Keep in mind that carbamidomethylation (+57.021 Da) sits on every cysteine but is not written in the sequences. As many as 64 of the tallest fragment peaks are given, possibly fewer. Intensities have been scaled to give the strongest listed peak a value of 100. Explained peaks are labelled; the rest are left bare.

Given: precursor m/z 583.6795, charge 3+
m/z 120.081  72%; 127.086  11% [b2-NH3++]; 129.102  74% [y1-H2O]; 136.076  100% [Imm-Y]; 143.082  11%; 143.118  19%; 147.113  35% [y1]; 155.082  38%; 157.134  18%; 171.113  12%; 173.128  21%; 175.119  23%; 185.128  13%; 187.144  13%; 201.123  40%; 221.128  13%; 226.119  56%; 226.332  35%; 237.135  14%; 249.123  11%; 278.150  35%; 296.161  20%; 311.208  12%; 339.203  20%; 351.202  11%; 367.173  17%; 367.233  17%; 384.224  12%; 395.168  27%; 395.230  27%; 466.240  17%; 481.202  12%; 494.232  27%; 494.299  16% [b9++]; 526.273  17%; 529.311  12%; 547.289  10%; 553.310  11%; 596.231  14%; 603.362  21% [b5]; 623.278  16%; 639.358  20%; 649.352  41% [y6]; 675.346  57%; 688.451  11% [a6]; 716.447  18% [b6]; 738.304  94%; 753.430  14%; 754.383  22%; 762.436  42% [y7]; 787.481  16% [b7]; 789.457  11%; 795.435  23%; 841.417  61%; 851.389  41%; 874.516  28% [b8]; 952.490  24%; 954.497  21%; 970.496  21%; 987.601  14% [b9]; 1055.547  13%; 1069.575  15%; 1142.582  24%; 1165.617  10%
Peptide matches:
1. LRYGLLASILGDKTTK, probability 0.90
Chemical formula: C79H137N21O23; Calculated monoisotopic mass: 1748.0196 Da; Measured neutral mass: 1748.017 Da; Order taken from the database: L1-L5, G11-T15

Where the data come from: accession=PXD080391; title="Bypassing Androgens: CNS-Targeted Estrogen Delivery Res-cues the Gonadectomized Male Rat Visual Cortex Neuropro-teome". Source species: Rattus norvegicus. Conditions of this sample: strain: Brown Norway; material: visual cortex. Proteolysis was carried out with trypsin. MS instrument: Orbitrap Exploris 480.